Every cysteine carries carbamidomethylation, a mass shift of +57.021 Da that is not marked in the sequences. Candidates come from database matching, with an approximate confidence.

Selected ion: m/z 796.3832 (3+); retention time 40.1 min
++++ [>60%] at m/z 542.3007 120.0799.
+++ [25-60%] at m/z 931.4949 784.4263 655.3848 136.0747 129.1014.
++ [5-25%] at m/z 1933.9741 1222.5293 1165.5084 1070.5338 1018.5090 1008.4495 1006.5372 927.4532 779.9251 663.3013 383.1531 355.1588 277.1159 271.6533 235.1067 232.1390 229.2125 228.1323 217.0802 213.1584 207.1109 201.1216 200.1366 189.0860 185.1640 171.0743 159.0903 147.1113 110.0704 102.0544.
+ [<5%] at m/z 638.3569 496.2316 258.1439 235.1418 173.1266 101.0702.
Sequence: SEYEEKLEVDFSFELPNVGR
Match probability: 0.90
Close rivals: none in contention
Monoisotopic mass: 2386.1329 Da; Precursor error: -2.1 ppm; Bonds covered: 8 of 19; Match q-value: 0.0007; Protein: Twitching motility protein PilT (VC_0462, Q9KUQ3); Residues: 61-80; Species: Vibrio cholerae; Residues the ladder does not order: S1-E2, Y3-E8, V9-D10, F11-S12, P16-V18, G19-R20
Labelled peaks:
mz,ion
542.30,y5
120.08,Imm-F
784.43,y7
136.07,Imm-Y
655.38,y6
931.49,y8
1222.53,b10
217.08,b2
207.11,int FS-28
277.12,int FE
271.65,y5^2
1008.45,b8
232.14,y2
189.09,a2
102.05,Imm-E
235.11,int FS
638.36,y6-17
258.14,int EK

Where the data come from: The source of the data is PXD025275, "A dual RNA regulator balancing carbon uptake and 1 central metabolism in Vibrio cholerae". The sample was prepared from Vibrio cholerae O1 biovar El Tor str. N16961. Co-immunoprecipitation proteomics to identify proteins binding the small protein VcdP in Vibrio cholerae. Wild-type cells carrying an empty vector control or a SPA-tagged VcdP over-expression plasmid were pulled down with anti-FLAG antibody, in three replicates each. Experimental condition: material: cell lysate immunoprecipitate; genotype: wild type with empty vector control; treatment: anti-FLAG pull-down; medium: LB; time: mid-log phase. Proteins were subjected to digestion with trypsin. Tandem mass spectra were obtained on Q Exactive Plus by means of HCD fragmentation.